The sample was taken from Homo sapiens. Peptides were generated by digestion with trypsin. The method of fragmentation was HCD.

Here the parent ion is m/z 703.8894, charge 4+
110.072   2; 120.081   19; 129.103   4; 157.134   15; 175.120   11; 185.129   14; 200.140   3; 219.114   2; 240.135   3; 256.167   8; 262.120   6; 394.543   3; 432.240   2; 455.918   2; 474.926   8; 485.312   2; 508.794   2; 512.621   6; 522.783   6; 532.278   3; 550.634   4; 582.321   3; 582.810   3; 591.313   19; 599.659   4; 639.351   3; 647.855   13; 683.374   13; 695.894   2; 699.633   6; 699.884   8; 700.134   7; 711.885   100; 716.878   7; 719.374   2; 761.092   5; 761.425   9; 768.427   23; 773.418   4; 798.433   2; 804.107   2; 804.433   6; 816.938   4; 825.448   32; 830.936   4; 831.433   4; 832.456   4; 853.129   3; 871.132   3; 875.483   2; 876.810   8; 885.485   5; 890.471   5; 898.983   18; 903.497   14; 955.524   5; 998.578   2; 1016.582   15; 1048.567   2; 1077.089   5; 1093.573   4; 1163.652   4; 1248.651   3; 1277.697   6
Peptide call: ALAFEKGSVLFNIGALHTQIGARQDR, probability 0.99
PTMs: none | Chemical formula: C125H202N38O36 | Calculated mass: 2811.5144 Da | Precursor error: +5.0 ppm | Matched intensity: 90% | Backbone bonds with an ion: 17 of 25 | Taxon: Homo sapiens | Neutral mass: 2811.528 Da | Order not fixed by the main ion series: A1-L2, T18-D25
Assigned peaks:
* 110.072 = immonium H
* 120.081 = immonium F
* 157.134 = a2
* 175.120 = y1
* 185.129 = b2
* 219.114 = internal AF
* 256.167 = b3
* 262.120 = internal FN
* 394.543 = y10^3
* 432.240 = y11^3
* 455.918 = y12^3
* 474.926 = y13^3
* 508.794 = b10^2
* 512.621 = y14^3
* 522.783 = y9^2
* 532.278 = b5
* 550.634 = y15^3
* 591.313 = y10^2
* 599.659 = y16^3
* 639.351 = b12^2
* 647.855 = y11^2
* 683.374 = y12^2
* 695.894 = b13^2
* 699.633 = p-NH3^4
* 699.884 = p-NH3^4 iso1
* 700.134 = p-NH3^4 iso2
* 711.885 = y13^2
* 761.092 = y21^3
* 761.425 = y21^3 iso1
* 768.427 = y14^2
* 798.433 = y7-NH3
* 804.107 = y22^3
* 804.433 = b8
* 816.938 = y15-NH3^2
* 825.448 = y15^2
* 853.129 = y23^3
* 876.810 = y24^3
* 885.485 = b9-H2O
* 890.471 = y16-NH3^2
* 898.983 = y16^2
* 903.497 = b9
* 955.524 = y17^2
* 998.578 = b10-H2O
* 1016.582 = b10
* 1048.567 = y19^2
* 1077.089 = y20^2
* 1163.652 = b11
* 1277.697 = b12